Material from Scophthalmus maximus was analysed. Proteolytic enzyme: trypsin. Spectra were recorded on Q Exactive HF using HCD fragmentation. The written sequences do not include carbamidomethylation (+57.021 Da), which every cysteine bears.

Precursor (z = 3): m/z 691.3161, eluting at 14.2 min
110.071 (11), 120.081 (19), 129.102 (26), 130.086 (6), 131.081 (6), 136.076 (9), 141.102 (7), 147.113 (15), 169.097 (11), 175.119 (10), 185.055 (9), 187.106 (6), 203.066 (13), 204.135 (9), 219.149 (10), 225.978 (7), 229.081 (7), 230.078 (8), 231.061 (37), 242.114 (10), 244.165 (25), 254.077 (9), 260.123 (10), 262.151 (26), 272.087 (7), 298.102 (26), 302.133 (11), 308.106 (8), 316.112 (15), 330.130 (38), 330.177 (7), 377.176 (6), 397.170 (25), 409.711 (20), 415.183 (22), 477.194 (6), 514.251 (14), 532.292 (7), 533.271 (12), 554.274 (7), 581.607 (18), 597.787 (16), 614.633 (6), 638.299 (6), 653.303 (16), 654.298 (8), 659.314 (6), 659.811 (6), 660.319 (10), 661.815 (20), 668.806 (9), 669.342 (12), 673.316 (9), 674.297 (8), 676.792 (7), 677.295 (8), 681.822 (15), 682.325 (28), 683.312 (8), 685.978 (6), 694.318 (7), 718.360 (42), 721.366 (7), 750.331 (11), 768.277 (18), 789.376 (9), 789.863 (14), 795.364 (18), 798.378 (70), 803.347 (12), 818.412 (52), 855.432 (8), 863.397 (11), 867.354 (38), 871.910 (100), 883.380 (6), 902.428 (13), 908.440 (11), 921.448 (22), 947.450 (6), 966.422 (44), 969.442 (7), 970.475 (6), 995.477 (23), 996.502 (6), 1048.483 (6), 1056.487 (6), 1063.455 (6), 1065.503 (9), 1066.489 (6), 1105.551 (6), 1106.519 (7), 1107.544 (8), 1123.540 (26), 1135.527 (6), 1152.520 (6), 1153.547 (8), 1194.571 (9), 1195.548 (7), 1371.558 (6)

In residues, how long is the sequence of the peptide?
The peptide has 17 residues.

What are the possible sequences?
N(deam)DVFCLQSHDSVHCKPK (almost certain, 98%)

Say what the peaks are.
110.07  immonium H
120.08  immonium F
129.10  y1-18
130.09  y1-17
147.11  y1
203.07  a2
231.06  b2
244.17  y2
302.13  a3
330.13  b3
477.19  b4
532.29  y4
554.27  y9^2+
581.61  y14^3+
597.79  y10^2+
614.63  y15^3+
653.30  y11-17^2+
661.82  y11^2+
669.34  y5
718.36  y12^2+
789.38  y13-18^2+
789.86  y13-17^2+
798.38  y13^2+
863.40  y14-17^2+
871.91  y14^2+
921.45  y15^2+
970.48  y8
1107.54  y9
1194.57  y10